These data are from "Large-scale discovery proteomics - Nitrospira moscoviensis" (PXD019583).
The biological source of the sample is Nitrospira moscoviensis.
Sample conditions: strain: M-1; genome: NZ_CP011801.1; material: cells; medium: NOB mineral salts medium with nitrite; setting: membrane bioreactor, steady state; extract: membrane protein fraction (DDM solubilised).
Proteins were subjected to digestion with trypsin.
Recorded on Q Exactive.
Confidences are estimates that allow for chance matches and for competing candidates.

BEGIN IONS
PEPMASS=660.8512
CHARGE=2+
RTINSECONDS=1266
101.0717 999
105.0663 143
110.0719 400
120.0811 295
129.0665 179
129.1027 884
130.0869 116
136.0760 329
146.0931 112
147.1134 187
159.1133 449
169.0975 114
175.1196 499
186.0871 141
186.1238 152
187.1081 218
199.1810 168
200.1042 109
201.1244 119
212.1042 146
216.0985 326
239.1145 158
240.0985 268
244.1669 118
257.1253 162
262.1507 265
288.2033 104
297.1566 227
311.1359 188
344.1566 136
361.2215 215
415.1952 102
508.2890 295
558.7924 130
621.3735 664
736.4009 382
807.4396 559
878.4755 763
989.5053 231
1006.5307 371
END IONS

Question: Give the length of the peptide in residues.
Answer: Peptide length = 12 residues.

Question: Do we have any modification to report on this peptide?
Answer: No, there is none to report.

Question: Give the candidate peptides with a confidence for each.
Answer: VSQQAADLFVSR (prob. 0.99)

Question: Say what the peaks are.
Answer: 101.07 -> imm(Q); 120.08 -> imm(F); 159.11 -> a2; 169.10 -> b2-H2O; 175.12 -> y1; 187.11 -> b2; 200.10 -> QA internal; 216.10 -> SQ internal; 257.13 -> QQ internal; 262.15 -> y2; 297.16 -> b3-H2O; 344.16 -> SQQ internal; 361.22 -> y3; 415.20 -> SQQA internal; 508.29 -> y4; 558.79 -> y10-H2O++; 621.37 -> y5; 736.40 -> y6; 807.44 -> y7; 878.48 -> y8; 989.51 -> y9-NH3; 1006.53 -> y9

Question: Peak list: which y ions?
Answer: y1, y2, y3, y4, y5, y6, y7, y8 and y9.

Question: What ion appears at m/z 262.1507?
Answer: The peak at m/z 262.1507 is y2: the last 2 residues (SR), charge 1+.